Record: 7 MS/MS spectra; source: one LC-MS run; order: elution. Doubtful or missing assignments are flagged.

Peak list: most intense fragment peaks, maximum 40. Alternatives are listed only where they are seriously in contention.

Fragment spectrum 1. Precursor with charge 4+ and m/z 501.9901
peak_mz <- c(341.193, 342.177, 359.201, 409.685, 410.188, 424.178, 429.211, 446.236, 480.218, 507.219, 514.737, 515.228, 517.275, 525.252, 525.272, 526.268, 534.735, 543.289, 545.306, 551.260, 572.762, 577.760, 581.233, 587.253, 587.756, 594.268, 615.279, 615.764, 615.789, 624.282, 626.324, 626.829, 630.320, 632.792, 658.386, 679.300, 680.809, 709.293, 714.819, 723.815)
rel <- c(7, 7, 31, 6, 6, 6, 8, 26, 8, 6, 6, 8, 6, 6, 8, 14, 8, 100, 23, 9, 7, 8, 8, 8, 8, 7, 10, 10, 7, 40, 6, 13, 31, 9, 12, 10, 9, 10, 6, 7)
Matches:
#1 (cam)-QSLGHGQHGSGSGQSPSPSR | 0.35
Fragment ions:
| m/z | ion |
|---|---|
| 341.193 | y3-H2O |
| 342.177 | y3-NH3 |
| 359.201 | y3 |
| 429.211 | y4-NH3 |
| 446.236 | y4 |
| 514.737 | b10-H2O^2+ |
| 515.228 | b10-NH3^2+ |
| 525.272 | y5-H2O |
| 526.268 | y5-NH3 |
| 543.289 | y5 |
| 587.253 | b12-NH3^2+ |
| 587.756 | b12-NH3^2+ M+1 |
| 615.279 | b13-H2O^2+ |
| 615.764 | b13-NH3^2+ |
| 624.282 | b13^2+ |
| 630.320 | y6 |
| 679.300 | b14-H2O^2+ |

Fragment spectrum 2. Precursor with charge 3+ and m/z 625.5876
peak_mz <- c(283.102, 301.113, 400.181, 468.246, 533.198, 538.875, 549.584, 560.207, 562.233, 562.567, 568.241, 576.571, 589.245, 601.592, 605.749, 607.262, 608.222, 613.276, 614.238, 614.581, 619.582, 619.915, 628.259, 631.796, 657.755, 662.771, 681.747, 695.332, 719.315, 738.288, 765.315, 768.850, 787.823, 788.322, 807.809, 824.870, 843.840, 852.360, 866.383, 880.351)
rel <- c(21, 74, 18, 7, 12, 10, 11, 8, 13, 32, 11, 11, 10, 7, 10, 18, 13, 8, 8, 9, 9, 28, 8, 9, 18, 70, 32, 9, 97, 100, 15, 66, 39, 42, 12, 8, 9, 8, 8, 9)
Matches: no reliable match

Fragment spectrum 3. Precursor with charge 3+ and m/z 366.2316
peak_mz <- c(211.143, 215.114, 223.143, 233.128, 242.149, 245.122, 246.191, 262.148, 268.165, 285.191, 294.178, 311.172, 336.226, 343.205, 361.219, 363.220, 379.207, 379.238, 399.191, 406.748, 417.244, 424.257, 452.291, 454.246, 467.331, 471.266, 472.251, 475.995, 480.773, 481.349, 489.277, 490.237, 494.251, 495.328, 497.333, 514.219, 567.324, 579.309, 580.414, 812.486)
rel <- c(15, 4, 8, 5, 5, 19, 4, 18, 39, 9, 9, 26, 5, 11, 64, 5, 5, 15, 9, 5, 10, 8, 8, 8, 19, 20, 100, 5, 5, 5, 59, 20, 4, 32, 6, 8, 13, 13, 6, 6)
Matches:
#1 (cam)-VKPLLQVSR | 0.65
#2 VK(cam)PLLQVSR | 0.10
Fragment ions for the leading candidate:
| m/z | ion |
|---|---|
| 211.143 | internal-PL |
| 242.149 | internal-LQ |
| 245.122 | y2-NH3 |
| 262.148 | y2 |
| 268.165 | b2-NH3 |
| 285.191 | b2 |
| 343.205 | y3-H2O |
| 361.219 | y3 |
| 406.748 | y7^2+ |
| 467.331 | a4 |
| 471.266 | y4-H2O |
| 472.251 | y4-NH3 |
| 489.277 | y4 |
| 495.328 | b4 |
| 812.486 | y7 |

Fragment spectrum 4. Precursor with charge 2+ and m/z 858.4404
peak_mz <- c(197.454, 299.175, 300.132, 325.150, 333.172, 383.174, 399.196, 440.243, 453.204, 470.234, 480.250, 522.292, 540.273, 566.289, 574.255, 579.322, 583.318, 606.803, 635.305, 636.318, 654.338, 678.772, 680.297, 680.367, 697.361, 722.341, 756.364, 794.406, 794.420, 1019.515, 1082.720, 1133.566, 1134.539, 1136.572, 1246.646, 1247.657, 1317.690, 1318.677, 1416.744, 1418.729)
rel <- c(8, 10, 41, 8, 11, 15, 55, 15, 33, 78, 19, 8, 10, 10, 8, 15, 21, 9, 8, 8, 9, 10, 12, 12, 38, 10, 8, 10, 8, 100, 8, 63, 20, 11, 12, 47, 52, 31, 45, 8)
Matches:
#1 (cam)-NQVALNPQNTVFDAK | 0.70
Fragment ions:
| m/z | ion |
|---|---|
| 300.132 | b2 |
| 333.172 | y3 |
| 399.196 | b3 |
| 453.204 | b4-NH3 |
| 470.234 | b4 |
| 480.250 | y4 |
| 566.289 | b5-NH3 |
| 579.322 | y5 |
| 583.318 | b5 |
| 680.367 | y6 |
| 697.361 | b6 |
| 794.406 | y7 |
| 794.420 | b7 |
| 1019.515 | y9 |
| 1133.566 | y10 |
| 1246.646 | y11 |
| 1317.690 | y12 |
| 1416.744 | y13 |

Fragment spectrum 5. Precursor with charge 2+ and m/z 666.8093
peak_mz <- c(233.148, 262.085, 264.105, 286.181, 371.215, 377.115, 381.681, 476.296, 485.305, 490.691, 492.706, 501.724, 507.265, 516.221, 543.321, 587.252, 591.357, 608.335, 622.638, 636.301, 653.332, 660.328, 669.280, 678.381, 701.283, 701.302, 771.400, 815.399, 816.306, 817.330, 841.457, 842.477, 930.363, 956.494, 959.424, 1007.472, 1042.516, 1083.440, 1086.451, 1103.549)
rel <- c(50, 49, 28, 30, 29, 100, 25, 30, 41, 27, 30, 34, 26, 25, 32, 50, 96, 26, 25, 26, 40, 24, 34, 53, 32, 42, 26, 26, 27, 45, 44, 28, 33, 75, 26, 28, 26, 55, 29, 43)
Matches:
#1 NM(ox)DPLNDNVATL | 0.99
Fragment ions:
| m/z | ion |
|---|---|
| 233.148 | y2 |
| 262.085 | b2 |
| 286.181 | y3-H2O |
| 377.115 | b3 |
| 587.252 | b5 |
| 701.302 | b6 |
| 816.306 | b7 |
| 841.457 | y8-H2O |
| 930.363 | b8 |
| 956.494 | y9 |
| 1083.440 | b10-NH3 |

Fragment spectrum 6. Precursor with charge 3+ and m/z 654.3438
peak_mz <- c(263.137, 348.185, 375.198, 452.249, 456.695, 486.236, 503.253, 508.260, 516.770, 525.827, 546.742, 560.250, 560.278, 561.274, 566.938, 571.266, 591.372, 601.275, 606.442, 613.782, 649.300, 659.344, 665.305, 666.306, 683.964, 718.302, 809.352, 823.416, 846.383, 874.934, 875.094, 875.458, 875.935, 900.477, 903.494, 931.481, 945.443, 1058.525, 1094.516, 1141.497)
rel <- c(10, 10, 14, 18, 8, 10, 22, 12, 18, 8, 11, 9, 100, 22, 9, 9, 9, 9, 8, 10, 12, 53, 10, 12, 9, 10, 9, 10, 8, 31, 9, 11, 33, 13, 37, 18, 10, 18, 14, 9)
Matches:
#1 VLDFEH(cam)FLPM(ox)LQTVAK | 0.25
#2 VLDFE(cam)HFLPM(ox)LQTVAK | 0.10
#3 VLD(cam)FEHFLPM(ox)LQTVAK | 0.05
Fragment ions for the leading candidate:
| m/z | ion |
|---|---|
| 452.249 | y8^2+ |
| 874.934 | y14^2+ |
| 903.494 | y8 |
| 931.481 | y15^2+ |
| 945.443 | b7 |
| 1058.525 | b8 |

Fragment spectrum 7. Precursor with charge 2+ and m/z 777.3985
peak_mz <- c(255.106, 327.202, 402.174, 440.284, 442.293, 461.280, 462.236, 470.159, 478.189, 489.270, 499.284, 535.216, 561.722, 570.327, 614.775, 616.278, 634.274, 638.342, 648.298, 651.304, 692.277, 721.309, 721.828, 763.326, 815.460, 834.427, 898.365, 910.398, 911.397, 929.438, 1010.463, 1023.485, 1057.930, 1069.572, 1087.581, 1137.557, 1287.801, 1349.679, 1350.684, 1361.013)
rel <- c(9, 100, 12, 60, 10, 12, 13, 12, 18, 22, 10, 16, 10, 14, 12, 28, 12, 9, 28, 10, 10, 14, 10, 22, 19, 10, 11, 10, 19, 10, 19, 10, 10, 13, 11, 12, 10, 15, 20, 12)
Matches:
#1 NVLIFDLGGGTFDVS | 0.75
Fragment ions:
| m/z | ion |
|---|---|
| 327.202 | b3 |
| 440.284 | b4 |
| 489.270 | internal-LIFD |
| 570.327 | b5-NH3 |
| 721.309 | y8-H2O |
| 815.460 | b7 |
| 1069.572 | b11-H2O |
| 1087.581 | b11 |
| 1349.679 | b13 |
| 1350.684 | b13 M+1 |

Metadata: The sample is from Homo sapiens. Sample conditions: strain: FreeStyle 293-F; material: cells; treatment: vehicle (DMSO); time: 10 min. The protease used was trypsin.